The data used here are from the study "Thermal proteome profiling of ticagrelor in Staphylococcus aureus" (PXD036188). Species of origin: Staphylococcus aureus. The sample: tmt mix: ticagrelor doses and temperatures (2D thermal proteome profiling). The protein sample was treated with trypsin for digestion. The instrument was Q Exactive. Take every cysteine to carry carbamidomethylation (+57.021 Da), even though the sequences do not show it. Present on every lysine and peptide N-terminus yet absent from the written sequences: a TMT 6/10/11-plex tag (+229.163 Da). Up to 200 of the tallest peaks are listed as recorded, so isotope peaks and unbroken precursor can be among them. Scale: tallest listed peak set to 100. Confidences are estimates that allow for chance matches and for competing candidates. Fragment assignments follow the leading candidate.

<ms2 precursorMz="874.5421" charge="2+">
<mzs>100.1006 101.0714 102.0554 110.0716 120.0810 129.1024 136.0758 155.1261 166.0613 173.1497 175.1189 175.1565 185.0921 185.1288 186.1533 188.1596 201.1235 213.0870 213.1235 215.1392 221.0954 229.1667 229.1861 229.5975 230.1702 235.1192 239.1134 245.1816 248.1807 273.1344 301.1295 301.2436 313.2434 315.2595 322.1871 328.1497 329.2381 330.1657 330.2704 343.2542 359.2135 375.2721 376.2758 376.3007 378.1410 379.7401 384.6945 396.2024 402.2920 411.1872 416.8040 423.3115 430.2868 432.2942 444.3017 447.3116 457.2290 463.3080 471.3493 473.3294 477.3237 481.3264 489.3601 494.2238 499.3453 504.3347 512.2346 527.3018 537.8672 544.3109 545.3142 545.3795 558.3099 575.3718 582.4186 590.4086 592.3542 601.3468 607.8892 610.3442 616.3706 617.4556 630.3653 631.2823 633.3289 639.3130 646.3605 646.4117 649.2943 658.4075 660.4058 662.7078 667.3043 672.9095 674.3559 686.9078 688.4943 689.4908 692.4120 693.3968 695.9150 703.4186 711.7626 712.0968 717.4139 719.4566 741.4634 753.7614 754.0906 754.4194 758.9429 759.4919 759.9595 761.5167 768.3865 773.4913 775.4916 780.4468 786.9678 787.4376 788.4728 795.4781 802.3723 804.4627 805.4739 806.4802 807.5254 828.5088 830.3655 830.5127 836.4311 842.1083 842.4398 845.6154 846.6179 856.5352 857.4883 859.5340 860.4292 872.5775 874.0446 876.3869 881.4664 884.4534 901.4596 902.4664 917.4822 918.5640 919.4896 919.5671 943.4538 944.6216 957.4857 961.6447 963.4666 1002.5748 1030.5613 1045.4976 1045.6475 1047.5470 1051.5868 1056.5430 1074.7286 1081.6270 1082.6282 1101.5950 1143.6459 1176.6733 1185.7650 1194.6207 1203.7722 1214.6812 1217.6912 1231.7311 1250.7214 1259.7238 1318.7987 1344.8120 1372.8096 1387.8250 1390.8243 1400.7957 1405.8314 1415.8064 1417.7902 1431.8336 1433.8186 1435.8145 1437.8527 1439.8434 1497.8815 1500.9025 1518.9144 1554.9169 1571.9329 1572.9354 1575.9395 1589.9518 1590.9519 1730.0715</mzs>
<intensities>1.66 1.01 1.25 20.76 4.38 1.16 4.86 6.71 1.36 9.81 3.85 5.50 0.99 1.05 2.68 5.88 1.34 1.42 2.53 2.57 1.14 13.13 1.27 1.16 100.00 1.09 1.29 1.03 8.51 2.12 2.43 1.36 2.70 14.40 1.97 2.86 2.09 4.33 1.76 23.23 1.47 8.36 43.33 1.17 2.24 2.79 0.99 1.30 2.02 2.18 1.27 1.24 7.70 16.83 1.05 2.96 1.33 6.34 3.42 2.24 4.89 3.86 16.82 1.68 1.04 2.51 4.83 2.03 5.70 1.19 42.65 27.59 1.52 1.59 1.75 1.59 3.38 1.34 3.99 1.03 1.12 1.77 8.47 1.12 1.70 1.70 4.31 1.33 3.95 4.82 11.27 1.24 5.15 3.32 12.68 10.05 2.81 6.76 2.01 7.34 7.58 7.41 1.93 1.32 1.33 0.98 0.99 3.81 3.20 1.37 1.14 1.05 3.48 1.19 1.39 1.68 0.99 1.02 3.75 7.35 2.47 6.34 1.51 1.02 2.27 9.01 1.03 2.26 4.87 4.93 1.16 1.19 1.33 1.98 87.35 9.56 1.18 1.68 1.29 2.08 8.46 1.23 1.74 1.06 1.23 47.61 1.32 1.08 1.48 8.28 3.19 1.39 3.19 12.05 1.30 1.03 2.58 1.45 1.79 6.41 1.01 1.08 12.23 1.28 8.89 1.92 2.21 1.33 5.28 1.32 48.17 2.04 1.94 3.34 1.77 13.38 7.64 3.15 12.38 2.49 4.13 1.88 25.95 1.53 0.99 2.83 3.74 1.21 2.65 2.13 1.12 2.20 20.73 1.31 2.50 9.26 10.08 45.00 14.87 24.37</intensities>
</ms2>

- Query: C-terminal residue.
  Lysine, written K.

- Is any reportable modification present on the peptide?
  Modifications to report: none.

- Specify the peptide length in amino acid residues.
  It has 9 residues.

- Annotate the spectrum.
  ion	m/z
y(1) +K	376.2758
y(2) +L	489.3601
y(3) +K	846.6179
y(4) +D	961.6447
y(4) 2+	481.3264
y(5) +L	1074.7286
y(5) 2+	537.8672
y(6) +E	1203.7722
y(7) +D	1318.7987
y(8) +S	1405.8314
y(8) 2+	703.4186
b(1) +L	343.2542
b(2) +S	430.2868
b(3) +D	545.3142
b(4) +E	674.3559
b(5) +L	787.4376
b(6) +D	902.4664
b(7) +K	1259.7238
b(7) 2+	630.3653
b(8) +L	1372.8096
b(8) 2+	686.9078
y(2)-H2O	471.3493
y(4)-NH3	944.6216
y(6)-H2O	1185.7650
y(8)-H2O	1387.8250
b(3)-H2O	527.3018
b(6)-H2O	884.4534
a(1)	315.2595
a(2)	402.2920
a(4)	646.3605
a(7)	1231.7311
a(8)	1344.8120
Imm-E	102.0554
intact tag	230.1702

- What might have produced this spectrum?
  LSDELDKLK
Assignment confidence: high

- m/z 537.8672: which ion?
  m/z 537.8672 is labelled y(5) 2+, which refers to the last 5 residues (LDKLK), charge 2+.

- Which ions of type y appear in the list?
  y1, y2, y3, y4, y5, y6, y7 and y8.

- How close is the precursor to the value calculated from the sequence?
  With a calculated m/z of 874.5423, the error comes to -0.2 ppm.

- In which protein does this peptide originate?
  Chromosome partition protein Smc (smc, A0AAN1ZNG0), residues 885 to 893; number of other genes with the same peptide: 3.